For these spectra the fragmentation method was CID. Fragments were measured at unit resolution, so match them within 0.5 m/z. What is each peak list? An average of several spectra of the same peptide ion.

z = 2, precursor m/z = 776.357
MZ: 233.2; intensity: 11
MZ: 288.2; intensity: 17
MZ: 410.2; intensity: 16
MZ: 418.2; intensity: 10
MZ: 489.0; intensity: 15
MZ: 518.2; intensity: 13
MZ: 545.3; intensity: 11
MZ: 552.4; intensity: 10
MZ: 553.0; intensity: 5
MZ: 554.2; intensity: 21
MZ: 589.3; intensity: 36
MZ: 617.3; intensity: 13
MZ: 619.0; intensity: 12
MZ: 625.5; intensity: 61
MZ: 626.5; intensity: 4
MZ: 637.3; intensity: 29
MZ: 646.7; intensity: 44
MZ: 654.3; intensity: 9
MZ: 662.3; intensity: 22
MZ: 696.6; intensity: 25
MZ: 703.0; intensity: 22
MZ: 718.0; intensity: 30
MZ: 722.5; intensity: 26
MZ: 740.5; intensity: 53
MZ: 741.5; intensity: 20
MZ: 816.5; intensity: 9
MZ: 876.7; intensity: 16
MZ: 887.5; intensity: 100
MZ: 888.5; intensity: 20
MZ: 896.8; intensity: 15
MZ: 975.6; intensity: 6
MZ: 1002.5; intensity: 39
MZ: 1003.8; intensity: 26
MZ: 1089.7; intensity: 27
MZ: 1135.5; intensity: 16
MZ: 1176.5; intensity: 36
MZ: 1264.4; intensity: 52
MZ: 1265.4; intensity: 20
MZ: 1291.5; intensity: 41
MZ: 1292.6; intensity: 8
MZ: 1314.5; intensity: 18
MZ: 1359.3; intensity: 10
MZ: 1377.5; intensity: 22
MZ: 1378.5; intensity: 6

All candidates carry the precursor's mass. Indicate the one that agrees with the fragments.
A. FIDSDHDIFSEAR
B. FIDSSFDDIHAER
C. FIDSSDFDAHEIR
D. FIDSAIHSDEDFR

Chosen: C (FIDSSDFDAHEIR). In terms of matched b and y ions, the counts are 9 for A, 11 for B, 15 for C and 7 for D.

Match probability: 0.99
Fragment annotation: a2 (233.2) | y2 (288.2) | y9(2+) (545.3) | y4 (554.2) | y5 (625.5) | y5+i (626.5) | a6 or y11-H2O(2+) (637.3) | y11(2+) (646.7) | y12(2+) (703.0) | y6 (740.5) | y6+i (741.5) | y7 (887.5) | y7+i (888.5) | y8 (1002.5) | y9 (1089.7) | b10 (1135.5) | y10 (1176.5) | b11 (1264.4) | b11+i (1265.4) | y11 (1291.5) | y11+i (1292.6) | b12 (1377.5) | b12+i (1378.5)